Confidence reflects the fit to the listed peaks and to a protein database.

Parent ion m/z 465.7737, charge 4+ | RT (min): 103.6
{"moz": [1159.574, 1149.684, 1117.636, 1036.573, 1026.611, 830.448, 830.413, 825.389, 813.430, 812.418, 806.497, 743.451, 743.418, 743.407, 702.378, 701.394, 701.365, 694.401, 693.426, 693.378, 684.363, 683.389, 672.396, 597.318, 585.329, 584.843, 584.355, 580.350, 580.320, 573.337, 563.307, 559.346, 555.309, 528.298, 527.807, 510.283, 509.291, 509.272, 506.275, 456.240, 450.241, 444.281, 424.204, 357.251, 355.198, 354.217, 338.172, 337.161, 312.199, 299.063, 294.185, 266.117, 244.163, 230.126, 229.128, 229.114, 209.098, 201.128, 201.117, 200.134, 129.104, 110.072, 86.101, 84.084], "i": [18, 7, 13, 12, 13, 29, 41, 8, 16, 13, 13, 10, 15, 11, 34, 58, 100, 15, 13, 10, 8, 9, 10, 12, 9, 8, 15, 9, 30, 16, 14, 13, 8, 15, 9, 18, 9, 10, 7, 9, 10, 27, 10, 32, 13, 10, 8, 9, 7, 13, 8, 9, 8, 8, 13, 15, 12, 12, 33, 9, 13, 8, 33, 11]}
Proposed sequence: KRNESKPTILLAHQPK (99%)
Modifications: none
Calculated monoisotopic mass: 1859.0741 Da
Error: -4.5 ppm
Backbone bonds with an ion: 8 of 15
Taxon: Helicobacter pylori
Precursor neutral mass: 1859.066 Da
Peak identities:
Imm-K-17	84.084
Imm-H	110.072
y1-18	129.104
b3^2	200.134
y2	244.163
internal PTI-18	294.185
internal PTI	312.199
internal AHQ	337.161
y3-18	354.217
y3-17	355.198
y4	509.291
b4-18	510.283
b9^2	527.807
b4	528.298
y10^2	559.346
y5-17	563.307
y5	580.320
b10^2	584.355
b5-18	597.318
y6	693.426
b6	743.418
y7	806.497
b9-18	1036.573
y10	1117.636
b10-18	1149.684

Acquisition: The sample: organism: Helicobacter pylori. The proteins had been digested by trypsin.